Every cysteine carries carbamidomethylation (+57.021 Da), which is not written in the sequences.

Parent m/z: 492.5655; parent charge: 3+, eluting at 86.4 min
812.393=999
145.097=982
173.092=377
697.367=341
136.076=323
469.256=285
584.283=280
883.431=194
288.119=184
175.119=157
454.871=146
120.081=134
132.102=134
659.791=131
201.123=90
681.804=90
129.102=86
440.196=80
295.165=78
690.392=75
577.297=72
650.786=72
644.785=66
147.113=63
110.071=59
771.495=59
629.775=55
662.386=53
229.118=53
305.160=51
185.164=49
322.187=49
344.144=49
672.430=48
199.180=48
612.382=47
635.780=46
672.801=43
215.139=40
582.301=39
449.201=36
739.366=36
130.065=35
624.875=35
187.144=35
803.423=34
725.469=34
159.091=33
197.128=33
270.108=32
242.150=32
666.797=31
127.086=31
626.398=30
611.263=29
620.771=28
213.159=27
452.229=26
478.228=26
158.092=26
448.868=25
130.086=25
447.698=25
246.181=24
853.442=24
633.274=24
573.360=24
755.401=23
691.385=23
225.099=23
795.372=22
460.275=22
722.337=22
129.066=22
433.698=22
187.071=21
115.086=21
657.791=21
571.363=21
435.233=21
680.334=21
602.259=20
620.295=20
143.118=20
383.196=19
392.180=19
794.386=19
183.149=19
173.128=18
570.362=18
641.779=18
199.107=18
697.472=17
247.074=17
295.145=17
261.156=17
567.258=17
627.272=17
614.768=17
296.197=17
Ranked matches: unknown

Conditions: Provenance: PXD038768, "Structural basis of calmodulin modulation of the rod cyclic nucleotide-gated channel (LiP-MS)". The biological source of the sample is Bos taurus. Sample conditions: material: rod outer segment membranes. The proteins were cleaved with trypsin. For these measurements the instrument was Orbitrap Exploris 480 and fragmentation was done by HCD.